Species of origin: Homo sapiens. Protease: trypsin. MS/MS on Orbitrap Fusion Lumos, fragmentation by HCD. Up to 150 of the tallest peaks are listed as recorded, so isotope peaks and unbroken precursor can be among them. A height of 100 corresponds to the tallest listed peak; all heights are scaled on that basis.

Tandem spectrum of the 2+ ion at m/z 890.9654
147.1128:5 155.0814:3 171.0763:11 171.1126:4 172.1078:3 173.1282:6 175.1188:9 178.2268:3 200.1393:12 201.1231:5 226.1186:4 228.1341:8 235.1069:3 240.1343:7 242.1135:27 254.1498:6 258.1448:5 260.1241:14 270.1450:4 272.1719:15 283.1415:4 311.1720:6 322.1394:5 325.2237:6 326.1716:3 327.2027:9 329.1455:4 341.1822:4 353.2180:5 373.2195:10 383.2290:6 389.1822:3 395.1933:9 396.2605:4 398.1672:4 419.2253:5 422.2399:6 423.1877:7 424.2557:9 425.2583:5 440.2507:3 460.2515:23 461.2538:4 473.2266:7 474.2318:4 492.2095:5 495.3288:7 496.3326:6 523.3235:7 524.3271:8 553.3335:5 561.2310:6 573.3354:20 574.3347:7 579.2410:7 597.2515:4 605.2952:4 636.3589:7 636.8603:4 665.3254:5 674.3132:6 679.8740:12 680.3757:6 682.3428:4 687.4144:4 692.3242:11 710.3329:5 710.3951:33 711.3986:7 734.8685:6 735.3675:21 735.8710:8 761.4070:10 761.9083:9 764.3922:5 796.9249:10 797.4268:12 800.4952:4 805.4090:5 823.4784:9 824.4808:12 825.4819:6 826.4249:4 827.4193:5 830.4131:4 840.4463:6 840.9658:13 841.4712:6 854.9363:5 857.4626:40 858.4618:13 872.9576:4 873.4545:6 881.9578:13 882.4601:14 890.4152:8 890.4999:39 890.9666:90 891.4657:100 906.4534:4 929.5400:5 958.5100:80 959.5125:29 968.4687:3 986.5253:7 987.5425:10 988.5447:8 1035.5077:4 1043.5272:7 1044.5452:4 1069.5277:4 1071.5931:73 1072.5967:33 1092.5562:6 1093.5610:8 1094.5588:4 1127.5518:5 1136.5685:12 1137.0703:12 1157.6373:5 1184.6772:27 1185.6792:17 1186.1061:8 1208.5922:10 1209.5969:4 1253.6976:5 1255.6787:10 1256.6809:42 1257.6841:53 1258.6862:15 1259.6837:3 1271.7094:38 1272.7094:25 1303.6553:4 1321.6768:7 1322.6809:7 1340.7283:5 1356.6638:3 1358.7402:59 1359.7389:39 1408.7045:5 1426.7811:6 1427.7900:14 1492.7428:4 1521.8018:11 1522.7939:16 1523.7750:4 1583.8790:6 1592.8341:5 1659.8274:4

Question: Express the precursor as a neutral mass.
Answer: The calculation (m/z − 1.00728) × 2 returns 1779.916 Da.

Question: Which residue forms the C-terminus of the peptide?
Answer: That is arginine (R).

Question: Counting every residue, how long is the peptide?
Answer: 16 amino acid residues.

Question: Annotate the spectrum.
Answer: 171.08 is b2-H2O | 173.13 is internal-SL-CO | 175.12 is y1 | 201.12 is internal-SL | 235.11 is internal-AY | 242.11 is b3-H2O | 260.12 is b3 | 272.17 is y2 | 322.14 is internal-SAY | 373.22 is y3 | 395.19 is a4 | 423.19 is b4 | 460.25 is y4 | 461.25 is y4 isotope | 492.21 is b5-H2O | 573.34 is y5 | 574.33 is y5 isotope | 579.24 is b6-H2O | 597.25 is b6 | 636.36 is y11++ | 636.86 is y11++ isotope | 679.87 is y12++ | 680.38 is y12++ isotope | 682.34 is a7 | 692.32 is b7-H2O | 710.33 is b7 | 710.40 is y6 | 711.40 is y6 isotope | 761.41 is y13++ | 761.91 is y13++ isotope | 796.92 is y14++ | 797.43 is y14++ isotope | 805.41 is b8-H2O | 840.45 is y15++ | 857.46 is y7 | 858.46 is y7 isotope | 881.96 is p-H2O++ | 882.46 is p-H2O++ isotope | 890.97 is p++ | 891.47 is p++ isotope | 906.45 is b9-H2O | 958.51 is y8 | 959.51 is y8 isotope | 1071.59 is y9 | 1072.60 is y9 isotope | 1184.68 is y10 | 1185.68 is y10 isotope | 1208.59 is b11 | 1209.60 is b11 isotope | 1253.70 is y11-H2O | 1271.71 is y11 | 1272.71 is y11 isotope | 1321.68 is b12 | 1322.68 is b12 isotope | 1340.73 is y12-H2O | 1358.74 is y12 | 1359.74 is y12 isotope | 1408.70 is b13 | 1521.80 is y13 | 1522.79 is y13 isotope | 1592.83 is y14

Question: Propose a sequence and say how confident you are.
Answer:
1. TSAYSSLLTFHLSTPR (very high)

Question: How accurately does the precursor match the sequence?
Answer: The mass error is +0.4 ppm, as the calculated m/z is 890.9651.

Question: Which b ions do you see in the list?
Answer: b3, b4, b6, b7, b11, b12 and b13.